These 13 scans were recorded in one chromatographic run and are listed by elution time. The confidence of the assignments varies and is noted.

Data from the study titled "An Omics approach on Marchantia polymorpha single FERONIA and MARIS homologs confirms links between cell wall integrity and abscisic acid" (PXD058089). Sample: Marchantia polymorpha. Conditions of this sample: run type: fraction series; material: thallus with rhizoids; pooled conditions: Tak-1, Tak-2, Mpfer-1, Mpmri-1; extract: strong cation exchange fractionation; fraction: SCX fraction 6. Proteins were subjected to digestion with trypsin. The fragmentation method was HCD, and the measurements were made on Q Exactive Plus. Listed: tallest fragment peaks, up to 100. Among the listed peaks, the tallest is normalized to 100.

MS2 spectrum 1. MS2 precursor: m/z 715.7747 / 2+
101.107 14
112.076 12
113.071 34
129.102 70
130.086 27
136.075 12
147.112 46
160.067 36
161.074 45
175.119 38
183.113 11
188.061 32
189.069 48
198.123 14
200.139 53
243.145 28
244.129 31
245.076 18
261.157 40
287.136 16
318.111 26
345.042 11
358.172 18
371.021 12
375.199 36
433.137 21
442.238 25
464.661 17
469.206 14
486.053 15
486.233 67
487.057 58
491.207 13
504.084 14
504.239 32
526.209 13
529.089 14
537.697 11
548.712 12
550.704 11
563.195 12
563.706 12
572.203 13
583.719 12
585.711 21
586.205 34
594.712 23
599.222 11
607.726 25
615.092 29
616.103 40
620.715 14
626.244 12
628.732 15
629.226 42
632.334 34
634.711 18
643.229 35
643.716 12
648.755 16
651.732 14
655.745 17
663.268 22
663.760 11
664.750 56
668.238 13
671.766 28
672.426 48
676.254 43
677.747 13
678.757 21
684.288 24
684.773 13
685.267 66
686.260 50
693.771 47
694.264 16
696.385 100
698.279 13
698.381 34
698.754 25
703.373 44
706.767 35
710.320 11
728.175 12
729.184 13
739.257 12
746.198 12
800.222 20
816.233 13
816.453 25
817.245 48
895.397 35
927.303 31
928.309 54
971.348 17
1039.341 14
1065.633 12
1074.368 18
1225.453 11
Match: GMEDELAKENNK, carrying an iron(III) ion in place of three protons (+52.911 Da) at an undetermined site
Estimated probability: 90%
Next best: none found
Ions assigned:
101.107  immonium K
129.102  y1-H2O
130.086  y1-NH3
147.112  y1
161.074  a2
189.069  b2
243.145  y2-H2O
244.129  y2-NH3
261.157  y2
318.111  b3
358.172  y3-NH3
375.199  y3
433.137  b4
486.233  y4-H2O
504.239  y4
548.712  y9-NH3++
615.092  b5
632.334  y5
678.757  y11-NH3++
703.373  y6
706.767  prec-H2O++
728.175  b6
816.453  y7
927.303  b8
1225.453  y10-NH3

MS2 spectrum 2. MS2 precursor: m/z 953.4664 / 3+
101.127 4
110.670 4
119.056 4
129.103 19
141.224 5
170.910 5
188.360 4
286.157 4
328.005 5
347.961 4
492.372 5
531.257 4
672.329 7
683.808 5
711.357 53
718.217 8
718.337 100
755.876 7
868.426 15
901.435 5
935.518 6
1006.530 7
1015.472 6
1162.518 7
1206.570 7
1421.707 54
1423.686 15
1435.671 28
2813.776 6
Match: YGSQSSLGQGVQVGSTGTVFSLIGQ(+0.98)EDR
Estimated probability: 30%
Next best: none found
Ions assigned:
718.337  y6
755.876  y14++
901.435  y8-NH3
1423.686  y13
1435.671  b15

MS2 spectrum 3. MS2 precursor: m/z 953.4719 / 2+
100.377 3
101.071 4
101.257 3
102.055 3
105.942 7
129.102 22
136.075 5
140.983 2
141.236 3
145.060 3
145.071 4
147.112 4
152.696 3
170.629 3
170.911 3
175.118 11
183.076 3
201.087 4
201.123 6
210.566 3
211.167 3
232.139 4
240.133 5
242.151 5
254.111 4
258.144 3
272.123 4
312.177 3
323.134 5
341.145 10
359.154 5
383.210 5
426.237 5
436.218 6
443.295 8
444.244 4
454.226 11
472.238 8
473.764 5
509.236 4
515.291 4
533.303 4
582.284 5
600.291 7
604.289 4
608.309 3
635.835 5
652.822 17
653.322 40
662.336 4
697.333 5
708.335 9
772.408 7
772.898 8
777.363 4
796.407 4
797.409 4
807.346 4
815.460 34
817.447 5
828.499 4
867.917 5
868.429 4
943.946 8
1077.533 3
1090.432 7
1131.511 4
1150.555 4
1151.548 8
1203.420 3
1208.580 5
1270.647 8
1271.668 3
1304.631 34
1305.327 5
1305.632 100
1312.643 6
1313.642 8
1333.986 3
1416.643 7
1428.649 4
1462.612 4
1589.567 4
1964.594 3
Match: EAASLQPGPGEAVQADAHR picked at isotope +2
Estimated probability: 99%
Next best: none found
Elemental formula: C79H126N26O29
Ions assigned:
101.071  immonium Q
102.055  a1
175.118  y1
183.076  b2-H2O
201.087  b2
254.111  b3-H2O
272.123  b3
312.177  y2
341.145  b4-H2O
359.154  b4
383.210  y3
444.244  a5
454.226  b5-H2O
472.238  b5
509.236  internal PGPGEA
582.284  b6-H2O
600.291  b6
604.289  y12++
652.822  y13++
653.322  y13++ 13C
697.333  y6
708.335  y14-NH3++
796.407  y7
797.409  y7 13C
943.946  prec-NH3++
1150.555  y11
1304.631  y13
1305.632  y13 13C

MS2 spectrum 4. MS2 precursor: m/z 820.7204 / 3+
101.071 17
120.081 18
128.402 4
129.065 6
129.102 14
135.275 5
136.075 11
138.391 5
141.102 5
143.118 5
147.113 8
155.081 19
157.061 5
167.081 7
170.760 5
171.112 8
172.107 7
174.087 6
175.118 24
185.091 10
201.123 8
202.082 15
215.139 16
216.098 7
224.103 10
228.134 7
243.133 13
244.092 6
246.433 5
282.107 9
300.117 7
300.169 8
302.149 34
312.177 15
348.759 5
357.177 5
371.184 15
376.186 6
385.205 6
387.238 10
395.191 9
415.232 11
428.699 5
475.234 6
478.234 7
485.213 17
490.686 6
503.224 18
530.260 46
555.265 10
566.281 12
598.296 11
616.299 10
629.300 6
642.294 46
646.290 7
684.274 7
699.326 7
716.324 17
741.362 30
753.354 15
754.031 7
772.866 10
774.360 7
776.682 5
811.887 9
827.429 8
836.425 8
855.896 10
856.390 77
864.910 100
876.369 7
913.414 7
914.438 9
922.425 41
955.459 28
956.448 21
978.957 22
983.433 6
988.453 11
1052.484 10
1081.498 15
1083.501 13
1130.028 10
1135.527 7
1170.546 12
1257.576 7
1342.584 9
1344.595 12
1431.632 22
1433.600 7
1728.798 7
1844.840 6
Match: GGSPGFIDPSISSSSQVDVSNEHR picked at isotope +1
Estimated probability: 99%
Next best: none found
Elemental formula: C102H159N31O40
Ions assigned:
101.071  immonium Q
120.081  immonium F
155.081  internal PG
167.081  internal SP-H2O
174.087  a3
175.118  y1
185.091  internal SP
201.123  internal SI
202.082  b3
216.098  internal SQ
228.134  internal QV
244.092  internal NE
282.107  internal DPS-H2O
300.117  internal DPS
302.149  internal PGF
312.177  y2
371.184  y6++
376.186  internal FID
385.205  internal PSIS
415.232  internal PGFI
428.699  y7++
478.234  y8++
485.213  b6-H2O
503.224  b6
530.260  internal PGFID
555.265  y4
598.296  b7-H2O
616.299  b7
629.300  y11++
642.294  y5
716.324  y13++
741.362  y6
753.354  y21+++
772.866  y14++
855.896  y16-H2O++
856.390  y7
864.910  y16++
913.414  y17-H2O++
922.425  y17++
955.459  y8
978.957  y18++
1052.484  y19++
1083.501  y9
1170.546  y10
1257.576  y11
1344.595  y12
1431.632  y13
1728.798  y16

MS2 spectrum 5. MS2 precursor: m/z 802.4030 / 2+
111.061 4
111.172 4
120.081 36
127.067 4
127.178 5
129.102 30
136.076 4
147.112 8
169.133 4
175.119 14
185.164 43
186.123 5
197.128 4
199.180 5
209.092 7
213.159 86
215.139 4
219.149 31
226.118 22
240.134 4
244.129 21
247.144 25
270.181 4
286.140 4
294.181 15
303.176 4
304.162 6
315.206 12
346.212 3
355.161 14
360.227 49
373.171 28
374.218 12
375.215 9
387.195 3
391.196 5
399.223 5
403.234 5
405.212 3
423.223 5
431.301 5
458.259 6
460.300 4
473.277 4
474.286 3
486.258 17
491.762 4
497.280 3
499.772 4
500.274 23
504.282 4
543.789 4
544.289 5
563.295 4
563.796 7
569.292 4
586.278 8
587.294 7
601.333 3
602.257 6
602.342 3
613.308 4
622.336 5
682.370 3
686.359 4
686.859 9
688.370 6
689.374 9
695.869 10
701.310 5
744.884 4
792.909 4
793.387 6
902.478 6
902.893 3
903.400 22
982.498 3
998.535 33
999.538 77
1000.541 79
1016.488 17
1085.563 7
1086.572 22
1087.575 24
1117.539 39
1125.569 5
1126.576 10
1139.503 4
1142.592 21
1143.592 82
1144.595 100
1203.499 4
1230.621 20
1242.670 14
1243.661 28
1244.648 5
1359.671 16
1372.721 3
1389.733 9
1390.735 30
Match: DKEITLTTDYEFK picked at isotope +1
Estimated probability: 99%
Next best: none found
Elemental formula: C72H111N15O26
Ions assigned:
120.081  immonium F
129.102  y1-H2O
136.076  immonium Y
147.112  y1
226.118  b2-H2O
244.129  b2
294.181  y2
355.161  b3-H2O
373.171  b3
405.212  y3-H2O
423.223  y3
458.259  a4
486.258  b4
569.292  b5-H2O
586.278  y4
587.294  b5
682.370  b6-H2O
701.310  y5
793.387  prec-NH3++
902.478  b8
903.400  y7
1016.488  y8
1117.539  y9
1230.621  y10
1359.671  y11

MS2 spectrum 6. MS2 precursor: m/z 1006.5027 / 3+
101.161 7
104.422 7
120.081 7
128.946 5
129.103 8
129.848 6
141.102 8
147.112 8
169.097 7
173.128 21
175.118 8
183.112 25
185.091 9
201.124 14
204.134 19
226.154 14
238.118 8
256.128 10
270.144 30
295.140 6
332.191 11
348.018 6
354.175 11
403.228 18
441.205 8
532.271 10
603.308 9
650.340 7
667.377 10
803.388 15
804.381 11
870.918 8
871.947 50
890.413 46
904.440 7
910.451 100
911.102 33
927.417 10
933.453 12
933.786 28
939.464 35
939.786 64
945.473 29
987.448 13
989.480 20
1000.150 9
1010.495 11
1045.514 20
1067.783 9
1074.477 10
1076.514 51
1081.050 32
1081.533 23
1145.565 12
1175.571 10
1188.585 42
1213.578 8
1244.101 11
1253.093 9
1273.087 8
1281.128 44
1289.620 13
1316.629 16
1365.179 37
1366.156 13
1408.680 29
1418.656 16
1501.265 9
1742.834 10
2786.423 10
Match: VTSPAGQSQAAEFPKVENVSVSAEAEAQGK picked at isotope +1
Estimated probability: 99%
Next best: none found
Elemental formula: C128H206N36O48
Ions assigned:
120.081  immonium F
129.103  y1-H2O
141.102  internal PA-CO
147.112  y1
169.097  internal PA
173.128  a2
183.112  b2-H2O
185.091  internal SP
201.124  b2
204.134  y2
226.154  internal PK
238.118  internal SPA-H2O
256.128  internal SPA
270.144  b3-H2O
332.191  y3
354.175  internal PAGQ
403.228  y4
441.205  internal PAGQS
532.271  y5
603.308  y6
667.377  internal PKVENV
803.388  y8
871.947  y17++
890.413  y9
910.451  y27+++
945.473  y18++
989.480  y10
1000.150  prec-H2O+++
1045.514  y20++
1076.514  y11
1081.050  y21++
1175.571  y12
1188.585  y23++
1244.101  y24-NH3++
1281.128  y25++
1289.620  y13
1316.629  y26++
1365.179  y27++
1408.680  y28++
1418.656  y14

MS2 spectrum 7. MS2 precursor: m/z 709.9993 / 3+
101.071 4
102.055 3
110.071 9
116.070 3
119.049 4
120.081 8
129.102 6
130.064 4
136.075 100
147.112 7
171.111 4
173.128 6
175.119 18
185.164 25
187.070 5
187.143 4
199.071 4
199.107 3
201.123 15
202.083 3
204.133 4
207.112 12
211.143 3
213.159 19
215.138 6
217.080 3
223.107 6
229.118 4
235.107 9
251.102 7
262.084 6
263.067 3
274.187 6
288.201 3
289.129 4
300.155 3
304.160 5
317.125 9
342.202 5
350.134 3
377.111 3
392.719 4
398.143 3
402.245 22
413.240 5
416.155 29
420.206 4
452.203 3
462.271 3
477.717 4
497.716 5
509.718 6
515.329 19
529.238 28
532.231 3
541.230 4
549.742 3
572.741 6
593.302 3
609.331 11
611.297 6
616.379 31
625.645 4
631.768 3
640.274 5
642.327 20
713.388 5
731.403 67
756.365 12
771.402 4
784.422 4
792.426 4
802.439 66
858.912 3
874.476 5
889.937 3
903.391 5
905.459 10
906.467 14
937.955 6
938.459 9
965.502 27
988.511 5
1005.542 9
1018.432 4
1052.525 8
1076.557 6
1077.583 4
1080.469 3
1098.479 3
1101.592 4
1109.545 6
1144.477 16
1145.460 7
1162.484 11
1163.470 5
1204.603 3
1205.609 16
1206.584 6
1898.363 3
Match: DYHIINM(+15.99)DGSYADTIQVR picked at isotope +1
Estimated probability: 99%
Next best: none found
Elemental formula: C91H139N25O32S
Ions assigned:
101.071  immonium Q
110.071  immonium H
136.075  immonium Y
175.119  y1
187.070  internal AD
187.143  internal TI-CO
199.071  internal DT-H2O
207.112  internal YA-CO
215.138  internal TI
217.080  internal DT
235.107  internal YA
251.102  a2
262.084  internal NM(+15.99)
263.067  internal M(+15.99)D
274.187  y2
350.134  internal YAD
377.111  internal NM(+15.99)D
392.719  y7-H2O++
398.143  b3-H2O
402.245  y3
416.155  b3
452.203  b7++
509.718  b8++
515.329  y4
529.238  b4
572.741  b10-H2O++
616.379  y5
642.327  b5
713.388  y6-H2O
731.403  y6
756.365  b6
784.422  y7-H2O
802.439  y7
965.502  y8
1018.432  b8
1052.525  y9
1098.479  b10-CH4SO
1144.477  b10-H2O
1145.460  b10-NH3
1162.484  b10

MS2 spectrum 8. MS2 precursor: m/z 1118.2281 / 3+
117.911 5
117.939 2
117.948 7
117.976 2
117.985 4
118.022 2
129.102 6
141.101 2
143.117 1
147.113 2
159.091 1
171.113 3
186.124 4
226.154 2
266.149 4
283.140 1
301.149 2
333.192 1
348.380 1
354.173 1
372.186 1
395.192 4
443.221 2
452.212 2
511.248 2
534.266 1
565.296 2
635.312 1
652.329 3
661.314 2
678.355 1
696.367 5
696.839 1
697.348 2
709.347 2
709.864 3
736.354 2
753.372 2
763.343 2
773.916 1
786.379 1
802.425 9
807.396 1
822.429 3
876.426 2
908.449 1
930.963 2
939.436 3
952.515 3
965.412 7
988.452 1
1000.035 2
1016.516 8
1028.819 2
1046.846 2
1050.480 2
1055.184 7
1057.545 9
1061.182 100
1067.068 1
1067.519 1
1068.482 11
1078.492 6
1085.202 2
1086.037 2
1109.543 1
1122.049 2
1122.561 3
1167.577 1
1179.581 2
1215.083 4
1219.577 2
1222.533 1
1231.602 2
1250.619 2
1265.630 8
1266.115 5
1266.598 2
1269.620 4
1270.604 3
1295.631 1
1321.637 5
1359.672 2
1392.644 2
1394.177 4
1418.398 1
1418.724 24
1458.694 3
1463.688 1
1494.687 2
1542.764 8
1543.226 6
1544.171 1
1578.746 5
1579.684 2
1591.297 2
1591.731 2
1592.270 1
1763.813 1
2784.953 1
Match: VAPPAEGSITGEEPGVAADGKPAAGTLTATTSGGWK picked at isotope +1
Estimated probability: 99%
Next best: none found
Elemental formula: C145H231N39O52
Ions assigned:
129.102  y1-H2O
143.117  a2
147.113  y1
159.091  immonium W
171.113  b2
266.149  internal APP
301.149  internal DGK
333.192  y2
372.186  internal ADGK
395.192  y8-H2O++
452.212  internal PPAEG
511.248  internal PGVAAD
534.266  y5
565.296  b6
635.312  y6
652.329  y14-H2O++
709.347  b8
709.864  y15++
736.354  y7
773.916  y16++
802.425  y17++
807.396  y8
822.429  b9
908.449  y9
930.963  y20++
1000.035  y22-H2O++
1057.545  y23++
1061.182  y34+++
1109.543  b12
1122.049  y24++
1122.561  y11
1179.581  y12
1215.083  y26++
1250.619  y13
1265.630  y27++
1392.644  b15
1394.177  y30++
1418.724  y15
1458.694  y31++
1542.764  y33++
1591.297  y34++

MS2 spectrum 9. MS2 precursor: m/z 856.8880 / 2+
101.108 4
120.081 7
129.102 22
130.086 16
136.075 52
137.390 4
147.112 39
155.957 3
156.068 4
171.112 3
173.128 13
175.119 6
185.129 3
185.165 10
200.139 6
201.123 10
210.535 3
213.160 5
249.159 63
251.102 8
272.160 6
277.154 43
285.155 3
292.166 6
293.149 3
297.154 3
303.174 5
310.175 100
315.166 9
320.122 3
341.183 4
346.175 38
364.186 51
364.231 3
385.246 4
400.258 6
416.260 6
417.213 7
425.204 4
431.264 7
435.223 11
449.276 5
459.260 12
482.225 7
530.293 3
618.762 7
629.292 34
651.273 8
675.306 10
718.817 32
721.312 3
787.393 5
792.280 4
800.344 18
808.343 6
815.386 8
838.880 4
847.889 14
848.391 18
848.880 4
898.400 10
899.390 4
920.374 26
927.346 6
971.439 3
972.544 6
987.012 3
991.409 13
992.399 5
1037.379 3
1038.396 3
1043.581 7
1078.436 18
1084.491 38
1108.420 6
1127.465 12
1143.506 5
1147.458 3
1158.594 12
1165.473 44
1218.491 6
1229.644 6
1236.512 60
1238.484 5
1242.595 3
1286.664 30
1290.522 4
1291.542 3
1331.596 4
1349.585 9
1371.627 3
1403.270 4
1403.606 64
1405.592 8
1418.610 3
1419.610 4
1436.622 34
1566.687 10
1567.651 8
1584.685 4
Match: LYSIASSAPGDFGDYK and a sodium ion in place of a proton (+21.982 Da), position not fixed by the fragments
Estimated probability: 90%
Next best: none found
Ions assigned:
101.108  immonium K
120.081  immonium F
129.102  y1-H2O
130.086  y1-NH3
136.075  immonium Y
147.112  y1
173.128  internal SI-CO
185.129  internal IA
201.123  internal SI
249.159  a2
251.102  internal YS
272.160  internal SIA
277.154  b2
292.166  y2-H2O
293.149  y2-NH3
310.175  y2
320.122  internal FGD
346.175  b3-H2O
364.186  b3
425.204  y3
435.223  internal YSIA
459.260  b4-H2O
482.225  y4
530.293  b5-H2O
618.762  y12++
629.292  y5
675.306  y13++
718.817  y14++
800.344  y15++
847.889  prec-H2O++
848.391  prec-H2O++ 13C
920.374  y8
991.409  y9
1078.436  y10
1084.491  b11
1147.458  y11-H2O
1165.473  y11
1218.491  y12-H2O
1236.512  y12
1331.596  y13-H2O
1349.585  y13
1403.606  b14
1418.610  y14-H2O
1419.610  y14-NH3
1436.622  y14

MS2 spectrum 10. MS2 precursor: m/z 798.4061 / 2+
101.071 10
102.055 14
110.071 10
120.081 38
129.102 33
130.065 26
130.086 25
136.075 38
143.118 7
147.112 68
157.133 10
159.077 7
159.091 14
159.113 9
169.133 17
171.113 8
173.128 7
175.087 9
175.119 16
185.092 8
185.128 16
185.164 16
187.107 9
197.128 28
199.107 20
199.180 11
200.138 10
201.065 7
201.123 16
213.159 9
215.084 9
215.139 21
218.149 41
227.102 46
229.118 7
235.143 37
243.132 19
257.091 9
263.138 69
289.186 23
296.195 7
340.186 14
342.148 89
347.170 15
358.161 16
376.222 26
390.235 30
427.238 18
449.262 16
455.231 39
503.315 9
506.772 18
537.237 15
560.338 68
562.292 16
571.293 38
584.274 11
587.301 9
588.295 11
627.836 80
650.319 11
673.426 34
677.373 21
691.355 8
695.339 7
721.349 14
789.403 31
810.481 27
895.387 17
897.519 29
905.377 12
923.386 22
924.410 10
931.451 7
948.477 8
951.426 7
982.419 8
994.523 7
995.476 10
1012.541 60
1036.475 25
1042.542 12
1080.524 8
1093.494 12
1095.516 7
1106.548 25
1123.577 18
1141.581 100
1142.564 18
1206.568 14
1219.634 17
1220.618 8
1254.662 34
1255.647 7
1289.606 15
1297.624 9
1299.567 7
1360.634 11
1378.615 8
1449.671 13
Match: C(+39.99)VVIEDSHIGLTAAK
Estimated probability: 75%
Next best: none found
Ions assigned:
102.055  immonium E
110.071  immonium H
129.102  y1-H2O
130.086  y1-NH3
143.118  internal IG-CO
147.112  y1
171.113  internal IG
185.164  internal VI-CO
197.128  internal LT-H2O
200.138  y2-H2O
201.123  y2-NH3
213.159  internal VI
215.084  a2
215.139  internal LT
218.149  y2
243.132  internal IE
289.186  y3
342.148  b3
358.161  internal IED
390.235  y4
427.238  a4
449.262  y9++
455.231  b4
503.315  y5
506.772  y10++
560.338  y6
562.292  y11-H2O++
571.293  y11++
584.274  b5
627.836  y12++
673.426  y7
677.373  y13++
789.403  prec-H2O++
810.481  y8
897.519  y9
905.377  b8-H2O
923.386  b8
994.523  y10-H2O
1012.541  y10
1036.475  b9
1093.494  b10
1123.577  y11-H2O
1141.581  y11
1206.568  b11
1254.662  y12
1289.606  b12-H2O

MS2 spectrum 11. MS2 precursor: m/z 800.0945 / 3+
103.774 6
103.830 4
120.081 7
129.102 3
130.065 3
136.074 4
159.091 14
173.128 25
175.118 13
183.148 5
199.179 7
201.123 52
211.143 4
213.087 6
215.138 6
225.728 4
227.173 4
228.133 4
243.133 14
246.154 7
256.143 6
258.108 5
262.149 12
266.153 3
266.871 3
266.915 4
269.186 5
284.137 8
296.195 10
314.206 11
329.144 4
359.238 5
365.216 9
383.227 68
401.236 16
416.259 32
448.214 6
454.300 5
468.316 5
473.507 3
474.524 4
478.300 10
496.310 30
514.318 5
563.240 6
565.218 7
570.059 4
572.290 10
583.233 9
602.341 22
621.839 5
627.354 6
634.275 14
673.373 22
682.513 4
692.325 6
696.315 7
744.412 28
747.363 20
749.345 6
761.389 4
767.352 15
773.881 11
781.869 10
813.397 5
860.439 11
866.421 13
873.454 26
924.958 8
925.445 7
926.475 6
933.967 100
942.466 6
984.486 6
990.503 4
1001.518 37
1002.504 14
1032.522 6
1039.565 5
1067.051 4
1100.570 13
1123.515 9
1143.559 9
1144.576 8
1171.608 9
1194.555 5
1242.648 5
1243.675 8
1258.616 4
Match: LIAGVDQTQLVDPWLLADADSR picked at isotope +2
Estimated probability: 90%
Next best: none found
Elemental formula: C106H170N28O35
Ions assigned:
159.091  immonium W
175.118  y1
199.179  a2
227.173  b2
262.149  y2
448.214  y4
454.300  b5
563.240  y5
572.290  y10++
634.275  y6
747.363  y7
860.439  y8
926.475  b9
1039.565  b10
1143.559  y10

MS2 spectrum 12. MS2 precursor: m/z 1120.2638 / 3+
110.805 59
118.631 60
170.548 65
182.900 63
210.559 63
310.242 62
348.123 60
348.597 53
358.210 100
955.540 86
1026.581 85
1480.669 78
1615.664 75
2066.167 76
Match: not identified

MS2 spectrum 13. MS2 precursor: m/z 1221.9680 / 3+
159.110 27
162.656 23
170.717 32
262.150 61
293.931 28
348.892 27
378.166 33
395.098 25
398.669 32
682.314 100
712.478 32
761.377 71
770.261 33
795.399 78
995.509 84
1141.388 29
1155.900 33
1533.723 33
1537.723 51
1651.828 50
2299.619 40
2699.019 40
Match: VYDVQGVPSLVILDSDAQIIQEDAVTVISAFDSR picked at isotope +1
Estimated probability: 60%
Next best: none found
Ions assigned:
262.150  y2
378.166  b3
682.314  y6
761.377  b7
795.399  y7
995.509  y9
1537.723  y14